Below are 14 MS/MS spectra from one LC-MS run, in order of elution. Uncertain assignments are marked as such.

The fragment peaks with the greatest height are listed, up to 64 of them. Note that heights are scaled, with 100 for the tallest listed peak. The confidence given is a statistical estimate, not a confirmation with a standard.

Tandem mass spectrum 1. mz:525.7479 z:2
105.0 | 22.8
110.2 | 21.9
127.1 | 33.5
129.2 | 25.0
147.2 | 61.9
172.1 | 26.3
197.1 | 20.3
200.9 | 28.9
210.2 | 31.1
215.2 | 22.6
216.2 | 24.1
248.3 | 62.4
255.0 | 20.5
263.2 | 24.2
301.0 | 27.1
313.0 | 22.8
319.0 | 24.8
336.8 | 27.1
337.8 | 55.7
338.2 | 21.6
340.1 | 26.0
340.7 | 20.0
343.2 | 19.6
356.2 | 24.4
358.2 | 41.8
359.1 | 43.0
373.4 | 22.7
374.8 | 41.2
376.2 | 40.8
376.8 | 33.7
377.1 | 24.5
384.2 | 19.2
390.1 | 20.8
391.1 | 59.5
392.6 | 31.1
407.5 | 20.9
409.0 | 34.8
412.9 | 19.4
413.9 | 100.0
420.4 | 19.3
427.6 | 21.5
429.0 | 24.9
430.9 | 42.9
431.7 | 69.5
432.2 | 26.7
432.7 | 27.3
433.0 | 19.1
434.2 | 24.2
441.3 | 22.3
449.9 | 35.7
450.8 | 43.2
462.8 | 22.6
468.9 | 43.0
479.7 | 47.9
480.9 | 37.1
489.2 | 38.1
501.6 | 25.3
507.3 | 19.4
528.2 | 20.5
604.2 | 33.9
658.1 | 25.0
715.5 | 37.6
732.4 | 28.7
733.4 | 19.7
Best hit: NGM[Oxidation]QDIQTK
Chance of being right: 99%
Alternatives: none close
Precursor neutral mass: 1049.481 Da
Assigned peaks: 147.2 [y1], 248.3 [y2], 376.2 [y3], 489.2 [y4], 604.2 [y5], 732.4 [y6], 468.9 [y8²⁺], 172.1 [b2], 319.0 [b3], 129.2 [y1-H2O], 301.0 [b3-H2O]

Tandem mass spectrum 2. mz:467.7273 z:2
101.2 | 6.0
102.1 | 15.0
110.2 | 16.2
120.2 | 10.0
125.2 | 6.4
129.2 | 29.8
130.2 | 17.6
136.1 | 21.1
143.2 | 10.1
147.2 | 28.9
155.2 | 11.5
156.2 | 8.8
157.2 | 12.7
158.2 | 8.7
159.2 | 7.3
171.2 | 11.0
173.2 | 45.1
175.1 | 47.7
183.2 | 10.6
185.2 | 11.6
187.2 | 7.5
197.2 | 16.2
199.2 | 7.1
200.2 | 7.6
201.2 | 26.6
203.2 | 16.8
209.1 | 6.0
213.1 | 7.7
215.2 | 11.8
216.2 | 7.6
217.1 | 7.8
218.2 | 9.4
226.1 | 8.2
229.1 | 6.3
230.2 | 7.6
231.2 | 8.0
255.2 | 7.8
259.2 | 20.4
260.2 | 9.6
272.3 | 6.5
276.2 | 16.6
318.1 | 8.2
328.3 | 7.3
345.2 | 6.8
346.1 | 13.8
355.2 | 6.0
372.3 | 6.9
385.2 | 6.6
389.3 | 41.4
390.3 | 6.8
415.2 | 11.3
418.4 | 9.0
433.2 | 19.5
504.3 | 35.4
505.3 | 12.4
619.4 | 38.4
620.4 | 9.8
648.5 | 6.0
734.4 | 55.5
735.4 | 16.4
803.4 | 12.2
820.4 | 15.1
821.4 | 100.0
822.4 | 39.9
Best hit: LSDDDITR
Chance of being right: 99%
Alternatives: none close
Organism: Apis mellifera; Precursor neutral mass: 933.440 Da
Assigned peaks: 175.1 [y1], 276.2 [y2], 389.3 [y3], 504.3 [y4], 619.4 [y5], 734.4 [y6], 821.4 [y7], 201.2 [b2], 157.2 [y1-H2O], 259.2 [y2-NH3], 372.3 [y3-NH3], 803.4 [y7-H2O], 183.2 [b2-H2O], 173.2 [a2], 390.3 [y3 M+1], 505.3 [y4 M+1], 620.4 [y5 M+1], 735.4 [y6 M+1], 822.4 [y7 M+1]

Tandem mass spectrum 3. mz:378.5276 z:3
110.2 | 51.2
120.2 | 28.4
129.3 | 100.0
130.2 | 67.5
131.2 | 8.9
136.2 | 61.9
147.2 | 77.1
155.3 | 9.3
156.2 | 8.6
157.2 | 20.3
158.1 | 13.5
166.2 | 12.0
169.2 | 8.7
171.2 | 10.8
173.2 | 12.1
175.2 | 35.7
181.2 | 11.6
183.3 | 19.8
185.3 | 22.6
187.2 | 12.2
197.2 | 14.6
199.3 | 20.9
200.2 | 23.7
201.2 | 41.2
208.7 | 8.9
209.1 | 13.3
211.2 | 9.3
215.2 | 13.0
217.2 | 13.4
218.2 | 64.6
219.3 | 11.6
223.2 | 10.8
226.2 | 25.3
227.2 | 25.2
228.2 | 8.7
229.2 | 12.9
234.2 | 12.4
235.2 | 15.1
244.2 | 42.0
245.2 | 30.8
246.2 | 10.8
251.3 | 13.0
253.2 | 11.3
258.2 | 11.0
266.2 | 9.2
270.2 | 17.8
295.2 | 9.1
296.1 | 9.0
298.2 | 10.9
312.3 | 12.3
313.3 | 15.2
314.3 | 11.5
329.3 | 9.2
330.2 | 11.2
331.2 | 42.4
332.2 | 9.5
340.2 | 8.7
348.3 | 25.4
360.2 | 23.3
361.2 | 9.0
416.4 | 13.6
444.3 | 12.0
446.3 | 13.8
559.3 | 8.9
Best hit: KDSIDEDIAK
Chance of being right: 90%
Alternatives: none close
Organism: Apis mellifera; Precursor neutral mass: 1132.561 Da
Assigned peaks: 147.2 [y1], 218.2 [y2], 446.3 [y4], 244.2 [b2], 444.3 [b4], 559.3 [b5], 200.2 [y2-H2O], 201.2 [y2-NH3], 226.2 [b2-H2O], 166.2 [b3²⁺ or y3²⁺], 313.3 [y3-H2O or b3-H2O], 331.2 [b3 or y3]

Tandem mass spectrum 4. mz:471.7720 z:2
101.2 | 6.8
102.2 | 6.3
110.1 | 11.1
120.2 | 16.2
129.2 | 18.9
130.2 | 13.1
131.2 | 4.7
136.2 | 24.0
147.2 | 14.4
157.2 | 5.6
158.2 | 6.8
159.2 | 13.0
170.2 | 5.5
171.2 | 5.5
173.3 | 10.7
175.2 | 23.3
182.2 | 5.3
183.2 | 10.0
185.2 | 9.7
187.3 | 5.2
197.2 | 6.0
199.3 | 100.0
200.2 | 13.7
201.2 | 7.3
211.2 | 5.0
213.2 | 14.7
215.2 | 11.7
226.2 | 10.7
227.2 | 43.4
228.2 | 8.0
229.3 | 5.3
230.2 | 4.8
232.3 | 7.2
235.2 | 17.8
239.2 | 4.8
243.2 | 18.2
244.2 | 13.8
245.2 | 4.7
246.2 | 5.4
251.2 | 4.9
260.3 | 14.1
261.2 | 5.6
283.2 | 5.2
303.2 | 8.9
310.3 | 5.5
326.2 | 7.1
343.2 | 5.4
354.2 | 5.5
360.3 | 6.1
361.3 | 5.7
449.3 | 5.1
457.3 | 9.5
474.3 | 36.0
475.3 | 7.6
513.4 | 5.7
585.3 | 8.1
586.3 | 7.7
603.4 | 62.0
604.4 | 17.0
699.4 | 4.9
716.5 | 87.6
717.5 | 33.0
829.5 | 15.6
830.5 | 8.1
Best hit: LLIENQGR
Chance of being right: 99%
Alternatives: none close
Organism: Apis mellifera; Precursor neutral mass: 941.529 Da
Assigned peaks: 175.2 [y1], 232.3 [y2], 360.3 [y3], 474.3 [y4], 603.4 [y5], 716.5 [y6], 829.5 [y7], 227.2 [b2], 157.2 [y1-H2O], 158.2 [y1-NH3], 215.2 [y2-NH3], 343.2 [y3-NH3], 457.3 [y4-NH3], 585.3 [y5-H2O], 699.4 [y6-NH3], 199.3 [a2], 475.3 [y4 M+1], 604.4 [y5 M+1], 717.5 [y6 M+1], 830.5 [y7 M+1]

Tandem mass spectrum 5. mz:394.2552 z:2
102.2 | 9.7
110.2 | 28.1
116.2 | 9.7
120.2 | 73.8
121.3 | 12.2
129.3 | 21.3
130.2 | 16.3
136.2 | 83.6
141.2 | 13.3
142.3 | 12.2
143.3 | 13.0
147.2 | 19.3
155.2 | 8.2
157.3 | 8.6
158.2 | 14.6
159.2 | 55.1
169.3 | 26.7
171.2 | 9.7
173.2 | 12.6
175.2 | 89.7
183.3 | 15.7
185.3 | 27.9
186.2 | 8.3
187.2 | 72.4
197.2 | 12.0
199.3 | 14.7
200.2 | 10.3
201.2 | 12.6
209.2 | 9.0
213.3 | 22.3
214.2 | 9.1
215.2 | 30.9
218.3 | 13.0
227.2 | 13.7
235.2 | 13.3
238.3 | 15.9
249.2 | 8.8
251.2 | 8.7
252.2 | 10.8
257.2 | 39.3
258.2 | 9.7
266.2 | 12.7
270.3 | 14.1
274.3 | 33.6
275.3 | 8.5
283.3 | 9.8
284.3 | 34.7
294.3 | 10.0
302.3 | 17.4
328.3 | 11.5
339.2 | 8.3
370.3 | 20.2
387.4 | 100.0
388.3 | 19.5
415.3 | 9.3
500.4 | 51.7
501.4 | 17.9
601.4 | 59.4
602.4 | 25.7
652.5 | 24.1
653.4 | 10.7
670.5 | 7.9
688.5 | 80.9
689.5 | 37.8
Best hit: VSTIIVR
Chance of being right: 98%
Alternatives: none close
Organism: Apis mellifera; Precursor neutral mass: 786.496 Da
Assigned peaks: 175.2 [y1], 274.3 [y2], 387.4 [y3], 500.4 [y4], 601.4 [y5], 688.5 [y6], 187.2 [b2], 370.3 [y3-NH3], 670.5 [y6-H2O], 169.3 [b2-H2O], 270.3 [b3-H2O], 159.2 [a2], 388.3 [y3 M+1], 501.4 [y4 M+1], 602.4 [y5 M+1], 689.5 [y6 M+1]

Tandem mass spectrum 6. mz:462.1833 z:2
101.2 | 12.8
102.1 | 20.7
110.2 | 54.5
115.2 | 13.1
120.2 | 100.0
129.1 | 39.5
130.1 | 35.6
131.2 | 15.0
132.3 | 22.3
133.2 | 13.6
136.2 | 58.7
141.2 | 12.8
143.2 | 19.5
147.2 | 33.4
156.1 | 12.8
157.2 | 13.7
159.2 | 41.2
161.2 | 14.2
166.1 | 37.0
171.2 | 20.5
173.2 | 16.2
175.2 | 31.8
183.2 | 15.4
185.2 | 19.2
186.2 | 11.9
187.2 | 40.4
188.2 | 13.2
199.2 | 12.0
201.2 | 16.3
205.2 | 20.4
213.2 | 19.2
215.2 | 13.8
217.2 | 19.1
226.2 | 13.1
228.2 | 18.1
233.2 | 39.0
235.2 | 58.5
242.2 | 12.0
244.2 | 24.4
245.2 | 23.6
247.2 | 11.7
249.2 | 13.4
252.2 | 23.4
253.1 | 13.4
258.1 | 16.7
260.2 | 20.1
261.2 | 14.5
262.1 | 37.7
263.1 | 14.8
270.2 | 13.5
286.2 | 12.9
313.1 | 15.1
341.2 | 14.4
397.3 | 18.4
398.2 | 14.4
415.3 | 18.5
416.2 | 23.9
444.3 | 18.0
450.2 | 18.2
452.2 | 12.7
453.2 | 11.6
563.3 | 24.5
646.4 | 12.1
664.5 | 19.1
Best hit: no confident match
Precursor neutral mass: 922.352 Da

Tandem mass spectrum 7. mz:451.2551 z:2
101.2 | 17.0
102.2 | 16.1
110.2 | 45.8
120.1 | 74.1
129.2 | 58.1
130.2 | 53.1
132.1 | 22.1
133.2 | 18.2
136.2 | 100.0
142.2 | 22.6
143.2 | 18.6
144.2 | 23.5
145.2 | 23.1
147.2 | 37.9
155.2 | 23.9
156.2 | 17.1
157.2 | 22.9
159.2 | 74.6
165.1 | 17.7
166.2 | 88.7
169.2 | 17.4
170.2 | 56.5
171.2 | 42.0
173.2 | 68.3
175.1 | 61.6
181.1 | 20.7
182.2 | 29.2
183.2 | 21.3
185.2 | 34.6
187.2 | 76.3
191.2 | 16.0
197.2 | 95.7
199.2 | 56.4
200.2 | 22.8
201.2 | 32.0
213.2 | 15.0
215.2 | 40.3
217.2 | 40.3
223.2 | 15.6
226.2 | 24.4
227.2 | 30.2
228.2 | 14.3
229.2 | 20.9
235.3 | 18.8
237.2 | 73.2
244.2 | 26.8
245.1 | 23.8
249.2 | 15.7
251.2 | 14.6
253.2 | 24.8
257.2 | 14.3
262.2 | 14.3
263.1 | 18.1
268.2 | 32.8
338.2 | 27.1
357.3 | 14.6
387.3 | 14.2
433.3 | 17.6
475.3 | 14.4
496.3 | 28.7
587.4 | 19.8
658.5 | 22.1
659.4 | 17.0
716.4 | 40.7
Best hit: no reliable match
Precursor neutral mass: 900.496 Da

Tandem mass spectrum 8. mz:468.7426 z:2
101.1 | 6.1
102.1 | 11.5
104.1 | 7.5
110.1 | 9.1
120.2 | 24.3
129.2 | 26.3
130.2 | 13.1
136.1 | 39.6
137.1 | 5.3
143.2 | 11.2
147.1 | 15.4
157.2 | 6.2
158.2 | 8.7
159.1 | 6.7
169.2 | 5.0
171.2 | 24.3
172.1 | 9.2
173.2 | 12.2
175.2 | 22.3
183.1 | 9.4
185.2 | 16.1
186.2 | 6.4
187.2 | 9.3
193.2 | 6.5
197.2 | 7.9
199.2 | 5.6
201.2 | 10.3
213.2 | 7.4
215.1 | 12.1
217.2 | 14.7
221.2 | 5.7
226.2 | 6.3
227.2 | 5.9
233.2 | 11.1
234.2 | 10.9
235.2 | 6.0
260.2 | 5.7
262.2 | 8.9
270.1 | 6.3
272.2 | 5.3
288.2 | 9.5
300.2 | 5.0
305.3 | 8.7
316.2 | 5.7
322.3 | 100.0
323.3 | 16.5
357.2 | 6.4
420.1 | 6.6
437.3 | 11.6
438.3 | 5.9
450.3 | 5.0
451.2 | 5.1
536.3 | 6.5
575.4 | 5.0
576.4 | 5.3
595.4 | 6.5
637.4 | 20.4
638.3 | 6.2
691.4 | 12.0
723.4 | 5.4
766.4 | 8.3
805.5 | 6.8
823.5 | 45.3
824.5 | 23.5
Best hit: IGETVDFR
Chance of being right: 99%
Alternatives: none close
Organism: Apis mellifera; Precursor neutral mass: 935.471 Da
Assigned peaks: 175.2 [y1], 322.3 [y2], 437.3 [y3], 536.3 [y4], 637.4 [y5], 766.4 [y6], 823.5 [y7], 171.2 [b2], 300.2 [b3], 157.2 [y1-H2O], 158.2 [y1-NH3], 305.3 [y2-NH3], 805.5 [y7-H2O], 143.2 [a2], 272.2 [a3], 120.2 [Imm-F], 638.3 [y5 M+1], 824.5 [y7 M+1]

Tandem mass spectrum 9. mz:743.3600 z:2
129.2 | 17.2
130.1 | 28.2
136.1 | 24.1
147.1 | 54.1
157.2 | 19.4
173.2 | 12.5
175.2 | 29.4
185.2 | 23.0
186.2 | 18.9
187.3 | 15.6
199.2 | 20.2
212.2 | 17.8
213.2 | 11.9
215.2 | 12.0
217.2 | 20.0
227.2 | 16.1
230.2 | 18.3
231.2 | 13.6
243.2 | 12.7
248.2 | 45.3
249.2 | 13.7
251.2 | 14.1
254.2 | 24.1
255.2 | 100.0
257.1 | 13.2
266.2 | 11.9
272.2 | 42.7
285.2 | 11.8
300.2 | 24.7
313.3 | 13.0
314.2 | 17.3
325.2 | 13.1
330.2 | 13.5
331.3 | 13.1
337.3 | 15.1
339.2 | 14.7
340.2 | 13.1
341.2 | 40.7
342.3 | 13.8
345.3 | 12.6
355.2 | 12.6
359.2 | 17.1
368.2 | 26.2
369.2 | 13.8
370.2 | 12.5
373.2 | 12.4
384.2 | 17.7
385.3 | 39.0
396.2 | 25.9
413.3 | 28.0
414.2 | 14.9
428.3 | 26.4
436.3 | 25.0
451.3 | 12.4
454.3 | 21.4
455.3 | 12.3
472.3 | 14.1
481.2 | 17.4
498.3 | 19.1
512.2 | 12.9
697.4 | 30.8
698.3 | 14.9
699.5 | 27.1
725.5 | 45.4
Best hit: unidentified
Precursor neutral mass: 1484.705 Da

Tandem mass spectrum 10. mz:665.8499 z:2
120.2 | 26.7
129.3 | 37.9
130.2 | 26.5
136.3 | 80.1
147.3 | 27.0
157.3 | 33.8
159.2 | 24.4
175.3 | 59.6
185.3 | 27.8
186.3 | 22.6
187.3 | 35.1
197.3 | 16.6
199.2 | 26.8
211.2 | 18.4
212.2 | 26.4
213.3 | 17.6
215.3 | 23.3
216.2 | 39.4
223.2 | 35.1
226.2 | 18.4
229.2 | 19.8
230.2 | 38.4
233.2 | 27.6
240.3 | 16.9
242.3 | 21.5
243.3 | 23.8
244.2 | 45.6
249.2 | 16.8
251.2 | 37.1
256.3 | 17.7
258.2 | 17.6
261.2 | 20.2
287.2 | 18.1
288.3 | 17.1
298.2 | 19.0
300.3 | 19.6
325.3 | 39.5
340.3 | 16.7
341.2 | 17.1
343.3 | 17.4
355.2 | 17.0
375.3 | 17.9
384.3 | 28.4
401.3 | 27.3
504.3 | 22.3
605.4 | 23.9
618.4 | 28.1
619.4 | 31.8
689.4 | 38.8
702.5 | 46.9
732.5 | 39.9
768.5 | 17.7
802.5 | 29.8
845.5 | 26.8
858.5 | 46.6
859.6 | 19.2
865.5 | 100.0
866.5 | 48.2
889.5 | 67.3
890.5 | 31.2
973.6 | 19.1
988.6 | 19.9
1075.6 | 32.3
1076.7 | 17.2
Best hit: VGVSVSLAGEQER
Chance of being right: 95%
Alternatives: none close
Organism: Apis mellifera; Precursor neutral mass: 1329.685 Da
Assigned peaks: 175.3 [y1], 618.4 [y5], 689.4 [y6], 802.5 [y7], 889.5 [y8], 988.6 [y9], 1075.6 [y10], 256.3 [b3], 343.3 [b4], 287.2 [y2-NH3], 325.3 [b4-H2O], 129.3 [a2], 157.3 [b2 or y1-H2O], 890.5 [y8 M+1], 1076.7 [y10 M+1]

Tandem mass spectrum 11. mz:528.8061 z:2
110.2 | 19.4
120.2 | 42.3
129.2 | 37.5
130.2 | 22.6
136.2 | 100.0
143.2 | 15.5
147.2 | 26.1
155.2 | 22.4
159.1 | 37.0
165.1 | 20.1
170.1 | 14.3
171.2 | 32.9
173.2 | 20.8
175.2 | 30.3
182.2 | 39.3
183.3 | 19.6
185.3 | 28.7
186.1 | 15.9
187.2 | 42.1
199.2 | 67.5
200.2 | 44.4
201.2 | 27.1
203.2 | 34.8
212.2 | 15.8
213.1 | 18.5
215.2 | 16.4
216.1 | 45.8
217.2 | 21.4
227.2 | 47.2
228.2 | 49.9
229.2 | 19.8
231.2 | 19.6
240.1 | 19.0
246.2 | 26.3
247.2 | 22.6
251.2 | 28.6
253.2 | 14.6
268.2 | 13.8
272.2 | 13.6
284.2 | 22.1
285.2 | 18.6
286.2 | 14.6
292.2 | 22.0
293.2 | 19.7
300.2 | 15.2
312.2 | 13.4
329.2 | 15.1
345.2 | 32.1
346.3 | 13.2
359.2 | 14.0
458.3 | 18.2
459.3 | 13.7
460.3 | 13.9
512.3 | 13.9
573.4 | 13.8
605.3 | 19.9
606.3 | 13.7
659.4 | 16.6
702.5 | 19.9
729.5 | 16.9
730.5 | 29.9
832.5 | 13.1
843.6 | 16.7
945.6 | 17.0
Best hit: VVGIDLDGIR
Chance of being right: 65%
Alternatives: anything else (prob. 35%)
Precursor neutral mass: 1055.598 Da
Assigned peaks: 175.2 [y1], 345.2 [y3], 460.3 [y4], 573.4 [y5], 199.2 [b2], 171.2 [a2], 228.2 [a3]

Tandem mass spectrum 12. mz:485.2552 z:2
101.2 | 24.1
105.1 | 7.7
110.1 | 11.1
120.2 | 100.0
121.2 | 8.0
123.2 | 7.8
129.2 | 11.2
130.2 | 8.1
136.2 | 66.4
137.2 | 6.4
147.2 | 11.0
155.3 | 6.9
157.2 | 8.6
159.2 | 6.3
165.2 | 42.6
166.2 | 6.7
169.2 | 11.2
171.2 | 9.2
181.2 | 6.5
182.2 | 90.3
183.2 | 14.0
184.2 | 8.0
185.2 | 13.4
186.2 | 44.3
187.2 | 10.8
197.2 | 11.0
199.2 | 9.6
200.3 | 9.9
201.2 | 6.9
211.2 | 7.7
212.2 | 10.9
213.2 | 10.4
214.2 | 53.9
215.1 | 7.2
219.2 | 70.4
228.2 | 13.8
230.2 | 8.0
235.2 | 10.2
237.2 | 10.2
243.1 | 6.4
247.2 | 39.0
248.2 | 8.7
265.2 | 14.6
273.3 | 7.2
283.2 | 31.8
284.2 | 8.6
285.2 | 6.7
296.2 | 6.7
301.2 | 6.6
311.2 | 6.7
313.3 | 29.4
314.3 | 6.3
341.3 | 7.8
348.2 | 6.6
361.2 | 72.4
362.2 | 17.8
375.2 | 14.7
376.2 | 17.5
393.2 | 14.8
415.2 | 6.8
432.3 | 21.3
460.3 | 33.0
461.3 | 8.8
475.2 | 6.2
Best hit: none found
Precursor neutral mass: 968.496 Da

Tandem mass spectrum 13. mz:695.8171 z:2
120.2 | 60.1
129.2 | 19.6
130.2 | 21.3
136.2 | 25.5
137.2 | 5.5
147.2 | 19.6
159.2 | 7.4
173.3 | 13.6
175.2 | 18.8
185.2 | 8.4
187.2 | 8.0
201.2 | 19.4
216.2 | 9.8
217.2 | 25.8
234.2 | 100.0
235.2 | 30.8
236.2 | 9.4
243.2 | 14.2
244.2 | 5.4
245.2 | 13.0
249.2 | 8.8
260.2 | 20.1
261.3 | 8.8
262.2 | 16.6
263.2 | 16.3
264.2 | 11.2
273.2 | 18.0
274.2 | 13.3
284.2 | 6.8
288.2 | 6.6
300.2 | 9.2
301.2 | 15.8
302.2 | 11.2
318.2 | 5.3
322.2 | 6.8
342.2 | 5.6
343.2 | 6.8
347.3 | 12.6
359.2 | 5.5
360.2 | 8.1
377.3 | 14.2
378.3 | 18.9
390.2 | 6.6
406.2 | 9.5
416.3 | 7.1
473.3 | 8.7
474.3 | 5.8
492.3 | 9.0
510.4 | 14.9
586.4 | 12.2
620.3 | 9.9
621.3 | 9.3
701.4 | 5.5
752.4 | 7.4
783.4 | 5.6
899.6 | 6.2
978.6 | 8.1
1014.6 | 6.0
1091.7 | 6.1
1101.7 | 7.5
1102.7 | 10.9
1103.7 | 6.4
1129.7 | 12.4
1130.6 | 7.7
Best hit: not identified
Precursor neutral mass: 1389.620 Da

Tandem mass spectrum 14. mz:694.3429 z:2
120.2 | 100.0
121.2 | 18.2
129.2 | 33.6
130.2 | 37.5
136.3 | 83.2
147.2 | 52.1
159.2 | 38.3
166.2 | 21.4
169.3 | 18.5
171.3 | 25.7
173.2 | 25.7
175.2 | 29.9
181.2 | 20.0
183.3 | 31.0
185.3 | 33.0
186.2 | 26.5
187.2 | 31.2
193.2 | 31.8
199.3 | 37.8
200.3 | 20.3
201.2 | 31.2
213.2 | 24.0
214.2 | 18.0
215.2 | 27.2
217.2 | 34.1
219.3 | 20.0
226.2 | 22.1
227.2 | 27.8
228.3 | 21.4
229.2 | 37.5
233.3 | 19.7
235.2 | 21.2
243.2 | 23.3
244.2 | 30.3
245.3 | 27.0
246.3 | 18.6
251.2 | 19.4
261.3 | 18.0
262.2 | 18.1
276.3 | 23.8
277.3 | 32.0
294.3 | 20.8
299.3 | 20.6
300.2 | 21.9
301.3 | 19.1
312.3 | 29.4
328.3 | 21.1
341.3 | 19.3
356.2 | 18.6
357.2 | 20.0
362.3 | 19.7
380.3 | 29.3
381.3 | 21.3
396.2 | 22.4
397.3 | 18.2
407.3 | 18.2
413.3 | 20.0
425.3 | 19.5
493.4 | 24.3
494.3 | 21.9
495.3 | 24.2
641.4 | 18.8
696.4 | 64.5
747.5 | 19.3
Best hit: no confident match
Precursor neutral mass: 1386.671 Da

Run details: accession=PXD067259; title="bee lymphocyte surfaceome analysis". Sample species: Apis mellifera. The sample: material: hemocytes; extract: cell-surface tryptic shaving peptides. The proteins underwent trypsin digestion. Spectra from Orbitrap Exploris 240, fragmentation method HCD. Expect fragment mass errors of up to 0.5 m/z.